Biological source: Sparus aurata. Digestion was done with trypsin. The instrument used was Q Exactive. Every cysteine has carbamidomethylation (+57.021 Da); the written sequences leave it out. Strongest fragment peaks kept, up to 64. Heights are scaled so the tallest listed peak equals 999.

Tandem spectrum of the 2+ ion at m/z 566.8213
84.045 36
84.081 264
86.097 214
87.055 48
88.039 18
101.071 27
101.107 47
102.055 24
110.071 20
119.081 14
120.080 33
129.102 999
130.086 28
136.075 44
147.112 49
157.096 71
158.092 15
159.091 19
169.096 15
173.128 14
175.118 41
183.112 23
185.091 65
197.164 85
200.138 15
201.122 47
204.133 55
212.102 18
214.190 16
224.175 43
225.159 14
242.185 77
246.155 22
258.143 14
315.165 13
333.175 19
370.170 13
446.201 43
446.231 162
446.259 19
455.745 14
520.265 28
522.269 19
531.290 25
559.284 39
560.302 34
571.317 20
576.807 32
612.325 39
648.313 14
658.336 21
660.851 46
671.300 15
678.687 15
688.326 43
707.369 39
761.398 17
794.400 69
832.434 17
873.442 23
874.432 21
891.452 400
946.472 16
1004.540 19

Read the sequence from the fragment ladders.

The 2+ precursor ion, m/z 566.8213, has neutral mass 1131.628 Da.

y fragments, read from the C-terminus, starting with one water and one proton (19.018):
y1 147.112: +128.094 = K
y2 204.133: +57.021 = G
y3 333.175: +129.042 = E
y4 446.259: +113.084 = L/I
y5 560.302: +114.043 = N
y6 707.369: +147.067 = F
y7 794.400: +87.031 = S
y8 891.452: +97.052 = P
y9 1004.540: +113.088 = L/I
Whole peptide (MH+) minus the last y ion: 128.10 = K

The peptide comes out as KIPSFNIEGK, calculated mass 1131.629 Da. The mass differences alone cannot distinguish L from I.

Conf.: 99%
Marked peaks:
  129.102 y1-H2O
  891.452 y8
  84.081 immonium K-NH3
  86.097 immonium L/I
  446.231 y8++
  242.185 b2
  794.400 y7
  204.133 y2
  147.112 y1
  87.055 immonium N
  101.107 a1
  688.326 PSFNIE internal
  224.175 b2-H2O
  446.201 PSFN internal
  707.369 y6
  559.284 PSFNI internal
  84.045 immonium E-H2O
  560.302 y5
  120.080 immonium F
  130.086 y1-NH3
  102.055 immonium E
  873.442 y8-H2O
  874.432 y8-NH3
  1004.540 y9
  446.259 y4
  333.175 y3
  214.190 a2
  225.159 b2-NH3
  315.165 y3-H2O